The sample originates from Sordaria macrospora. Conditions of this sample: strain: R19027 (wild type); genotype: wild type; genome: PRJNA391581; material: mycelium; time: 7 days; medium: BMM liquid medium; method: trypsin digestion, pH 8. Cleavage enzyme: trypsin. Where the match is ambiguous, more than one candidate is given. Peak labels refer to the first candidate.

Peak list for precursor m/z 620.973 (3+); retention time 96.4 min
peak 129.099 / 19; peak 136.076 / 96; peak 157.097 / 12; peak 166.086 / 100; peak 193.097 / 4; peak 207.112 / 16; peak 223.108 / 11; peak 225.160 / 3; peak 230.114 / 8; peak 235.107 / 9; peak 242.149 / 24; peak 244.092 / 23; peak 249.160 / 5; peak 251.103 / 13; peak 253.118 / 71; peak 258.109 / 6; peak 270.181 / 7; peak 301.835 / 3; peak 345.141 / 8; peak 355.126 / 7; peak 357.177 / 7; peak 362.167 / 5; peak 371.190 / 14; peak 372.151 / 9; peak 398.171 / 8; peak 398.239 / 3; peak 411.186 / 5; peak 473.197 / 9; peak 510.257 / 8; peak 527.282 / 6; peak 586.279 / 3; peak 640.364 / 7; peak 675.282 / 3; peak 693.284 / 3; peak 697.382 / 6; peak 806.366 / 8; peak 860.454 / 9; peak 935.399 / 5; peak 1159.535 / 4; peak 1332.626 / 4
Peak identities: 166.09 [y1], 253.12 [y2], 157.10 [b2], 270.18 [b3], 398.24 [b4], 527.28 [b5], 640.36 [b6], 697.38 [b7], 860.45 [b8], 235.11 [y2-18], 398.17 [y3-18], 510.26 [b5-17], 223.11 [internal YS-28], 230.11 [internal TQ], 242.15 [internal LQ], 244.09 [internal QD], 251.10 [internal YS], 258.11 [internal QE], 345.14 [internal TQD], 357.18 [internal DQI], 371.19 [internal LQE], 372.15 [internal QDQ], 473.20 [internal TQDQ], 136.08 [Y immonium]
Assignment: GVLQELGYTQDQIYSF - 99%
Modified residues: none; Theoretical neutral mass: 1859.8941 Da; Cleavages seen: 9 of 15; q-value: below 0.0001; Protein: NADH-cytochrome b5 reductase (SMACR_03076, A0A8S8ZR34); Protein's organism: Sordaria macrospora; Neutral mass: 1859.897 Da; Order not fixed by the main ion series: G1-V2, T9-Y14